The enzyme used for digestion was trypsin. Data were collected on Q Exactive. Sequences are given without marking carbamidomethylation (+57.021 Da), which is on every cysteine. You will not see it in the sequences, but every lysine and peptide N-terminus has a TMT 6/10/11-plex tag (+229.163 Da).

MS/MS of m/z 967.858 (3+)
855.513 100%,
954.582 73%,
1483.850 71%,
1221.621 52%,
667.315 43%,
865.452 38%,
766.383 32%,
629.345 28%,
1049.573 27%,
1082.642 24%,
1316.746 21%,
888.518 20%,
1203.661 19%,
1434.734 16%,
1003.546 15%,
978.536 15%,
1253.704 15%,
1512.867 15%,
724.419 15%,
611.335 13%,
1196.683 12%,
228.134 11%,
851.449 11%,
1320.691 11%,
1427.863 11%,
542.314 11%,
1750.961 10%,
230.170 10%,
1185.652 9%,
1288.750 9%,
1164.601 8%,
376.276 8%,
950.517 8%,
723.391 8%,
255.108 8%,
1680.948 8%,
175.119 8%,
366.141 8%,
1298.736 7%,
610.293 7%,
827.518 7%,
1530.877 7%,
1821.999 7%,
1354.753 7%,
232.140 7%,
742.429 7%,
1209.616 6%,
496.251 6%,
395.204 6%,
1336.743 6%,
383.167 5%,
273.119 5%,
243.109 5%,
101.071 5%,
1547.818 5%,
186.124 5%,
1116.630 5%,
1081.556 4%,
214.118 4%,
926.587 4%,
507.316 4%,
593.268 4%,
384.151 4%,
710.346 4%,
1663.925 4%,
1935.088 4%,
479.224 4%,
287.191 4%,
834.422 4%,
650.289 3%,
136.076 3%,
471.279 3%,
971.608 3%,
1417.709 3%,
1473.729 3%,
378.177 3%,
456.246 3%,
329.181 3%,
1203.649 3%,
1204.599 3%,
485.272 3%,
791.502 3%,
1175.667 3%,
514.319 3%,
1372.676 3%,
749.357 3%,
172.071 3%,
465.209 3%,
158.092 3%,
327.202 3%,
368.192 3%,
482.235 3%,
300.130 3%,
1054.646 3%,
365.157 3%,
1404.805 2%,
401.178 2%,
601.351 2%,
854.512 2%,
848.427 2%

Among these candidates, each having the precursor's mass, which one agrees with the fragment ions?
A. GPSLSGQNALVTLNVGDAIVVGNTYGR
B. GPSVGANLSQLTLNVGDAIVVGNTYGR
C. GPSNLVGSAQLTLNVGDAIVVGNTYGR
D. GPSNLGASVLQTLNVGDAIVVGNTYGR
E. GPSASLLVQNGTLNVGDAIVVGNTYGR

Choice E (GPSASLLVQNGTLNVGDAIVVGNTYGR). A count of matched b and y ions gives 20 for A, 20 for B, 20 for C, 20 for D and 27 for E.

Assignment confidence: 99%
Labelled peaks:
immonium Q	101.071
immonium Y	136.076
y1-NH3	158.092
internal NG	172.071
y1	175.119
internal NV-CO	186.124
internal NV	214.118
internal VQ	228.134
tag ion	230.170
y2	232.140
internal QN	243.109
internal NGT-H2O	255.108
internal NGT	273.119
b1	287.191
internal QNG	300.130
internal LNV	327.202
internal TLN	329.181
y3-NH3	378.177
y3	395.204
internal QNGT	401.178
internal PSASL	456.246
b3	471.279
y4-NH3	479.224
y4	496.251
a4	514.319
b4	542.314
y5-NH3	593.268
a5	601.351
y5	610.293
b5-H2O	611.335
b5	629.345
y6-NH3	650.289
y6	667.315
b6-H2O	724.419
b6	742.429
y7-NH3	749.357
y7	766.383
a7	827.518
y8-NH3	848.427
b7	855.513
y8	865.452
a8	926.587
b8	954.582
y9	978.536
y10	1049.573
a9	1054.646
b9	1082.642
y11	1164.601
b10	1196.683
y12-NH3	1204.599
y12	1221.621
b11	1253.704
y13	1320.691
b12-H2O	1336.743
b12	1354.753
y14-NH3	1417.709
y14	1434.734
y15	1547.818
b15-NH3	1663.925
b15	1680.948